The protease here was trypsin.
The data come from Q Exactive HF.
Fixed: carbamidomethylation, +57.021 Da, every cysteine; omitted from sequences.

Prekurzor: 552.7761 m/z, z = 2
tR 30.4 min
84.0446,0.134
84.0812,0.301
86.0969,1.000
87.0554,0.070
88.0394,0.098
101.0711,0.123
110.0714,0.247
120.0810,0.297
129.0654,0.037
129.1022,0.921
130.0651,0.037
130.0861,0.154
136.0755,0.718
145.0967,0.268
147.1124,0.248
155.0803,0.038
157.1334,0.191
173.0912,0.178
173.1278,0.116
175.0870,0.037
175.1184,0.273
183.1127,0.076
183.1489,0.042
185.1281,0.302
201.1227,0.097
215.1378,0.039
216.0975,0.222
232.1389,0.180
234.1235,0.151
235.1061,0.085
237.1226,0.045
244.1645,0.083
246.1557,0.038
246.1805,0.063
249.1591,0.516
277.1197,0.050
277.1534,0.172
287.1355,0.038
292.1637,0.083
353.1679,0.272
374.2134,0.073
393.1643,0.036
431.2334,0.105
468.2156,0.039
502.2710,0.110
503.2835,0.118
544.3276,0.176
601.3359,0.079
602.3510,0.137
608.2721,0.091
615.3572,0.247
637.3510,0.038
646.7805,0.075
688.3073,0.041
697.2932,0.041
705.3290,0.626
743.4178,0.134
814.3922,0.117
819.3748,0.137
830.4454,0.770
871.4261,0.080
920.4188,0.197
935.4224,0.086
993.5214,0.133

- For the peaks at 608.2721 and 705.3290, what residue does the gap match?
  Gap: 97.0569 | Match: proline (P) | Residue mass: 97.0528

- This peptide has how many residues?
  Its length is 10 residues.

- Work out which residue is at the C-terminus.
  Residue: arginine (R).

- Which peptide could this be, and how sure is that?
  IATNPNFDGR
Estimated confidence: 0.99

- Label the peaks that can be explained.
  86.10 → imm(L/I)
87.06 → imm(N)
88.04 → imm(D)
120.08 → imm(F)
157.13 → a2
175.12 → y1
185.13 → b2
232.14 → y2
287.14 → int ATN
353.17 → y6^2+
608.27 → y5
688.31 → y6-NH3
705.33 → y6
819.37 → y7
920.42 → y8